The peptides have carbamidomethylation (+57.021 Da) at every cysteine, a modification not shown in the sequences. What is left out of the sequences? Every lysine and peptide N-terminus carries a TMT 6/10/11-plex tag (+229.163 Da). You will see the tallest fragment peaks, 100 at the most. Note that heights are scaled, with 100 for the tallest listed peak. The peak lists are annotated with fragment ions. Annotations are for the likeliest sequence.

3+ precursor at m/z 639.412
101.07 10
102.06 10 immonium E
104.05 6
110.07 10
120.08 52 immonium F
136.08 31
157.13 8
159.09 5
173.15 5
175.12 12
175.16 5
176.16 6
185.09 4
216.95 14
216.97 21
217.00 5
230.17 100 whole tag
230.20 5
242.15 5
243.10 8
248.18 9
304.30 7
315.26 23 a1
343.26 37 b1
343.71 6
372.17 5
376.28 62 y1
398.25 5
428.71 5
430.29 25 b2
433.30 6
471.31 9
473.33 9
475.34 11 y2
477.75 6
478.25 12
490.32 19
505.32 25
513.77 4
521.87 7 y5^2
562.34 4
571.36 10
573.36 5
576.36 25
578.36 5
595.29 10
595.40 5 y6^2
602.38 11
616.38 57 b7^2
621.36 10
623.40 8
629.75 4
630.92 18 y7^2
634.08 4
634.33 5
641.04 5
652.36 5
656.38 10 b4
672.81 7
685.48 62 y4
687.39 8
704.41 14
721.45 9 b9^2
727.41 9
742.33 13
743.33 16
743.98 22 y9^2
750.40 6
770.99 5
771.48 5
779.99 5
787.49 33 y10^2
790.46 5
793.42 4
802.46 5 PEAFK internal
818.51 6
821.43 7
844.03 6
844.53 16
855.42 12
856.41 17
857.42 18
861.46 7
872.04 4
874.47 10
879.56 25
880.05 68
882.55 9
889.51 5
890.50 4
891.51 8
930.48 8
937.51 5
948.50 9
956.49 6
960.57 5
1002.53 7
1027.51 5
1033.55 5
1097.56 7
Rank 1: ISPEAFKPLVK
P(correct): 0.99
Other contenders: -
Mods: only the fixed ones
Formula: C83[13C]12H157N16[15N]3O21
Calculated monoisotopic mass: 1915.2115 Da
Intensity explained: 42%
Cleavages seen: 8 of 10
Protein match: Decorin (Dcn, Q01129)
Location: 115-125
Taxon: Rattus norvegicus
Observed mass: 1915.214 Da
Order not shown by the fragments: P3-E4, P8-L9
Looks chimeric with: YSDM[Oxidation]IVAAIQAEK [z=3] - 505.32 = y2, 576.36 = y3, 595.29 = b3, 704.41 = y4, 742.33 = b4, 855.42 = b5

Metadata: Source species: Rattus norvegicus. Recorded for this sample: material: adenohypophysis; multiplexed conditions: negative control and GnRH (gonadorelin) treated. The protease here was trypsin. Precursors were fragmented using HCD; instrument: Q Exactive HF.